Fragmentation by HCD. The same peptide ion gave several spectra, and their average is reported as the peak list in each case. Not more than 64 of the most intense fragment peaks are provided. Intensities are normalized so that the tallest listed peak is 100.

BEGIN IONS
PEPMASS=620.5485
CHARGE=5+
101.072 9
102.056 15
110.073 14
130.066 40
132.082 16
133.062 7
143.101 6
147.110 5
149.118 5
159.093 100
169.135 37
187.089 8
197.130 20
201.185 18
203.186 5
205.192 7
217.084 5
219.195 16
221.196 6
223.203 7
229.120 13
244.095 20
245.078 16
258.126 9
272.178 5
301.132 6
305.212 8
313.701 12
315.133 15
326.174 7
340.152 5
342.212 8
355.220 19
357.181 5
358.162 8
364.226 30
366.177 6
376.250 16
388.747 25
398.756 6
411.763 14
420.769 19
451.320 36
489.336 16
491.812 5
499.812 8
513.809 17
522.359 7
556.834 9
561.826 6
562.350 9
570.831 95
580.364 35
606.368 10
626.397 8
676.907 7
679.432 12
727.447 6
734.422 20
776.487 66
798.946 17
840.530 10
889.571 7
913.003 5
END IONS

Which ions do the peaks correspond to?
451.320 = y1 +K[iTRAQ8plex], 580.364 = y2 +E, 679.432 = y3 +V, 776.487 = y4 +P, 388.747 = y4++, 889.571 = y5 +L, 376.250 = b1 +[iTRAQ8plex]-A, 489.336 = b2 +I, 626.397 = b3 +H, 313.701 = b3++, 727.447 = b4 +T, 364.226 = b4++, 840.530 = b5 +L, 420.769 = b5++, 513.809 = b6++ +W, 570.831 = b7++ +N, 676.907 = b9++ +VL, 734.422 = b10++ +D, 798.946 = b11++ +E, 913.003 = b13++ +LD, 562.350 = y2-H2O, 355.220 = b4-H2O++, 411.763 = b5-H2O++, 561.826 = b7-H2O++, 169.135 = internal PV-CO, 197.130 = internal PV, 217.084 = internal DE-CO, 229.120 = internal LD, 244.095 = internal DQ, 245.078 = internal DE, 258.126 = internal AW, 301.132 = internal WN, 315.133 = internal DQA, 326.174 = internal PVE, 340.152 = internal LDE-H2O, 357.181 = internal LDQ, 358.162 = internal LDE, 101.072 = imm(Q), 102.056 = imm(E), 110.073 = imm(H), 159.093 = imm(W), 305.212 = tag ion

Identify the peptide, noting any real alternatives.
[iTRAQ8plex]-AIHTLWNVLDELDQAWLPVEK[iTRAQ8plex] (high, 99%)